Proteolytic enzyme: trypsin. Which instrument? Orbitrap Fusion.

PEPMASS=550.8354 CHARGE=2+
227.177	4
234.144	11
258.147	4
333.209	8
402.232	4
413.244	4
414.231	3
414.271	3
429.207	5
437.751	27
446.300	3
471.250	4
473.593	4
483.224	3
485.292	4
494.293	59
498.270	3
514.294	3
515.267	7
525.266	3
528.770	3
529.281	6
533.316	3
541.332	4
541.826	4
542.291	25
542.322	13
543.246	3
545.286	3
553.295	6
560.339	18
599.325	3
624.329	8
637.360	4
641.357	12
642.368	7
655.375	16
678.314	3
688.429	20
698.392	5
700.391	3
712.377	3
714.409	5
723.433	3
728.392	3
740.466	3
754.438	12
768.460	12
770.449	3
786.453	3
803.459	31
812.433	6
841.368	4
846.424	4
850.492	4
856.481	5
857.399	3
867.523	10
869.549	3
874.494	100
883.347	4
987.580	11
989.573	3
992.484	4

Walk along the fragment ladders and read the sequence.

The neutral mass of the precursor (m/z 550.8354, 2+) is 1099.656 Da.

From the C-terminus, the y series, with water plus one proton (19.018) as its origin:
y2 234.144: +215.126 = a gap (could be K + S, in either order)
y3 333.209: +99.065 = V
y4 446.300: +113.091 = L/I
y5 560.339: +114.039 = N
y6 688.429: +128.090 = K
y7 803.459: +115.030 = D
y8 874.494: +71.035 = A
y9 987.580: +113.086 = L/I
MH+ - last y ion: 113.08 = L/I

b ladder, starting at 1.007 for a proton, read from the N-terminus:
b2 227.177: +226.170 = maybe L/I + L/I
b 413.244: +186.067 = a gap (could be W, or A + D, or E + G, in either order)
b 541.332: +128.088 = K
b 655.375: +114.043 = N
b 768.460: +113.085 = L/I
b 867.523: +99.063 = V
From the final b ion to the whole peptide (MH+ minus water): 215.13 = a gap (could be K + S, in either order)

So far the sequence reads LLADKNLV[215.126 Da], with masses in place of the unread parts. Mass does not tell L from I, so L stands for either.

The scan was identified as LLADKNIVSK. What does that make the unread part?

215.126: SK, 215.127 by calculation
Whole peptide: calculated 1099.660 Da, measured 1099.656.

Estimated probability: 99%
Marked peaks:
227.18 → b2
234.14 → y2
333.21 → y3
402.23 → y7 2+
413.24 → b4
414.23 → internal NIVS
429.21 → internal ADKN
437.75 → y8 2+
446.30 → y4
485.29 → y9-H2O 2+
494.29 → y9 2+
541.33 → b5
541.83 → prec-H2O 2+
542.32 → prec-NH3 2+
560.34 → y5
637.36 → b6-H2O
655.38 → b6
688.43 → y6
740.47 → a7
768.46 → b7
803.46 → y7
850.49 → b8-NH3
856.48 → y8-H2O
867.52 → b8
874.49 → y8
987.58 → y9